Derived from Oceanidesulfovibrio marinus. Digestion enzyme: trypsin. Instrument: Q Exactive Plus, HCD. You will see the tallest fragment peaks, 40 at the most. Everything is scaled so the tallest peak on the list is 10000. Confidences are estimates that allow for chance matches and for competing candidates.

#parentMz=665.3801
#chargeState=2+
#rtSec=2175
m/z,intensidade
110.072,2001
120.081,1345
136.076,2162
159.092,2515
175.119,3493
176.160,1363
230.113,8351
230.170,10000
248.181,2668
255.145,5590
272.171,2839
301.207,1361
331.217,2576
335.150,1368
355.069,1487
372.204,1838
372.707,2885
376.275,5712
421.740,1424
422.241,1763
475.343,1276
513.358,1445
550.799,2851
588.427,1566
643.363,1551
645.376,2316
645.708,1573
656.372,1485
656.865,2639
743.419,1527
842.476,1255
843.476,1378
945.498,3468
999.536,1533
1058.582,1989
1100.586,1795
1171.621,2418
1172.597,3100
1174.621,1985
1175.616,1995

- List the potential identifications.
  (tmt)-TLNSWNLPR (prob. 0.99)

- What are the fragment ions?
  m/z 175.119: y1
m/z 272.171: y2
m/z 999.536: y8
m/z 331.217: b1
m/z 645.376: b4
m/z 945.498: b6
m/z 1058.582: b7
m/z 255.145: y2-NH3
m/z 656.372: prec-H2O++
m/z 656.865: prec-NH3++
m/z 159.092: imm. W
m/z 230.170: cleaved tag

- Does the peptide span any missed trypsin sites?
  Missed cleavages: none.

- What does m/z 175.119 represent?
  Assignment for m/z 175.119: y1, i.e. the last residue (R), charge 1+.

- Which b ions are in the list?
  b1, b4, b6 and b7.